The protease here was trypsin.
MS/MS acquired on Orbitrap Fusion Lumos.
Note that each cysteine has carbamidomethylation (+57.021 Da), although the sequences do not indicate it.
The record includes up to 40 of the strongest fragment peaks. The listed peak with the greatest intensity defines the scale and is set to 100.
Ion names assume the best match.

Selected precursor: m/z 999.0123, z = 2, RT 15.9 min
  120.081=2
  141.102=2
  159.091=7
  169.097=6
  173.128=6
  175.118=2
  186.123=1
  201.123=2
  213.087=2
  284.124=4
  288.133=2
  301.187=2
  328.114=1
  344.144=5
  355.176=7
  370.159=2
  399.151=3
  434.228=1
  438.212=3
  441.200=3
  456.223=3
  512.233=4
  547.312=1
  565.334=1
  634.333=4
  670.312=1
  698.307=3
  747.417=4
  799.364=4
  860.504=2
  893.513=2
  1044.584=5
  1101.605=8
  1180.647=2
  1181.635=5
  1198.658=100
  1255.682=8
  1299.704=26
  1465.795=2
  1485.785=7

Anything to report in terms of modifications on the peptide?
No modification to report.

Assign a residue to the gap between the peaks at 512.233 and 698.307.
Between the peaks lies a gap of 186.074, matching tryptophan (W), for which the residue mass is 186.079.

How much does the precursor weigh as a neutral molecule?
The m/z less the proton mass (1.00728), all multiplied by 2, is 1996.010 Da.

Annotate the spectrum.
y1 +R (175.118), y5 (634.333), y6 +L (747.417), y7 +L (860.504), y9 +PS (1044.584), y10 +G (1101.605), y11 +P (1198.658), y12 +T (1299.704), y13 +W (1485.785), b3 +LDD (344.144), b4 +P (441.200), b5 +A (512.233), b6 +W (698.307), b7 +T (799.364), y11-H2O (1180.647), y11-NH3 (1181.635), a2 (201.123), internal PA-CO (141.102), internal PA (169.097), internal DP (213.087), internal DPA (284.124), internal WT (288.133), internal DDP (328.114), internal PAW (355.176), internal DDPA (399.151), internal PAWT (456.223), internal PGPSLL (565.334), immonium W (159.091)

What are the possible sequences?
1. LDDPAWTPGPSLLSLQMR (99%)

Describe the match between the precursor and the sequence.
m/z (calc) = 999.0117; error = +0.6 ppm.